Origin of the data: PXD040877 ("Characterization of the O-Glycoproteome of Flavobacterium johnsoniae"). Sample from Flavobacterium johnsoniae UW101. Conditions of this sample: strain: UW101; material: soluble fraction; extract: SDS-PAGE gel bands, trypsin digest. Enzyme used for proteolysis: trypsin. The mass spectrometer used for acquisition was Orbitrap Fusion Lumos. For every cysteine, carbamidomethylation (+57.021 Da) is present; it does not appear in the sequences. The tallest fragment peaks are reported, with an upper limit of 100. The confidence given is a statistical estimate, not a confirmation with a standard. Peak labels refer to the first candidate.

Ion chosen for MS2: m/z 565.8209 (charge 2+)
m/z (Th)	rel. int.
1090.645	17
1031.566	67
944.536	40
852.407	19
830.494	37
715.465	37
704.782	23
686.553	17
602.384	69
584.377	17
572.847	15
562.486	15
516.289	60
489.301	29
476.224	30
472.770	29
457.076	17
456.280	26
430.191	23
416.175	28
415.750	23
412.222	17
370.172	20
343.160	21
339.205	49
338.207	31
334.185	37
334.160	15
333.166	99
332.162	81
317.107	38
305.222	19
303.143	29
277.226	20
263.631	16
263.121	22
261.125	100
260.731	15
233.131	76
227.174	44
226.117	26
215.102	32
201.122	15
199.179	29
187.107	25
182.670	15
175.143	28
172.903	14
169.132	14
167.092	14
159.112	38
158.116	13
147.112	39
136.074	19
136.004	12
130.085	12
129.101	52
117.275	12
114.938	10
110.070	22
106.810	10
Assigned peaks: y1 (147.112), y4 (489.301), y5 (602.384), y6 (715.465), y7 (830.494), y7²⁺ (415.750), y8 (944.536), y8²⁺ (472.770), y9 (1031.566), y9²⁺ (516.289), b2 (187.107), b4 (416.175), y1-H2O (129.101), y1-NH3 (130.085), a2 (159.112), int(SND) (317.107), int(NDI) (343.160), int(SNDI) (430.191), int(IN[+0.9840]KV) (456.280)
Assignment: VSNDIIN[+0.9840]KVK
Estimated confidence: 95%
Other contenders: none close
Chemical formula: C49H87N13O17 | Source protein: GMP synthase [glutamine-hydrolyzing] (guaA, A5FHB4) | Protein's organism: Flavobacterium johnsoniae | Precursor neutral mass: 1129.627 Da